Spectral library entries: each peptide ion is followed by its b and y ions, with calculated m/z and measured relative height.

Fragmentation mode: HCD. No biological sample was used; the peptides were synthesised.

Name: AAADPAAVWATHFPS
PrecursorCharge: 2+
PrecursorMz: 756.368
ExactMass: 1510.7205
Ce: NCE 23
ions:
  143.081: 31  # b2
  203.103: 49  # y2
  214.119: 17  # b3
  329.146: 75  # b4
  350.171: 14  # y3
  426.198: 13  # b5
  487.230: 11  # y4
  497.235: 17  # b6
  568.273: 32  # b7
  581.786: 6  # b12^2
  588.278: 15  # y5
  592.298: 100  # y11^2
  649.812: 14  # y12^2
  655.320: 11  # b13^2
  659.315: 26  # y6
  667.341: 48  # b8
  685.330: 10  # y13^2
  703.846: 7  # b14^2
  720.849: 3  # y14^2
  845.394: 61  # y7
  853.420: 14  # b9
  924.457: 6  # b10
  944.462: 31  # y8
  1015.500: 17  # y9
  1025.505: 3  # b11
  1086.537: 8  # y10
  1162.564: 4  # b12
  1183.589: 70  # y11
  1298.616: 9  # y12
  1309.632: 19  # b13
  1369.654: 5  # y13

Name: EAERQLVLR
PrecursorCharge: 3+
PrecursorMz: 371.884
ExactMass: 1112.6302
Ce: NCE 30
ions:
  175.119: 66  # y1
  194.139: 1  # y3^2
  201.087: 1  # b2
  288.203: 94  # y2
  387.271: 100  # y3
  392.761: 22  # y6^2
  457.283: 29  # y7^2
  492.801: 27  # y8^2
  500.355: 18  # y4
  614.289: 2  # b5
  628.414: 8  # y5

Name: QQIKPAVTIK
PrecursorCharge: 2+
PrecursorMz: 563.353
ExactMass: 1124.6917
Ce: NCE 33
ions:
  147.113: 72  # y1
  257.124: 31  # b2
  260.197: 29  # y2
  361.245: 26  # y3
  370.208: 9  # b3
  378.753: 6  # y7^2
  433.758: 2  # b8^2
  435.295: 1  # y8^2
  460.313: 6  # y4
  499.324: 4  # y9^2
  531.350: 4  # y5
  628.403: 100  # y6
  756.498: 34  # y7
  765.462: 2  # b7
  866.509: 6  # b8
  869.582: 38  # y8

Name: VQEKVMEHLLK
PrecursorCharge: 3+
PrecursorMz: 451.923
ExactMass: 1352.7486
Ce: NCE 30
ions:
  147.113: 89  # y1
  228.134: 63  # b2
  255.674: 17  # y4^2
  260.197: 63  # y2
  357.177: 9  # b3
  373.281: 34  # y3
  385.715: 11  # y6^2
  435.249: 9  # y7^2
  485.272: 9  # b4
  491.245: 49  # b8^2
  499.297: 46  # y8^2
  510.340: 49  # y4
  547.787: 14  # b9^2
  563.818: 69  # y9^2
  584.340: 9  # b5
  627.847: 57  # y10^2
  639.382: 51  # y5
  770.423: 100  # y6
  844.423: 14  # b7
  869.491: 91  # y7
  981.482: 14  # b8
  997.586: 20  # y8

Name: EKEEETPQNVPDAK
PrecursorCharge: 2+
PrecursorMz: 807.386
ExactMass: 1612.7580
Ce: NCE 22
ions:
  218.150: 67  # y2
  430.230: 100  # y4
  868.452: 67  # y8
  1184.543: 33  # b10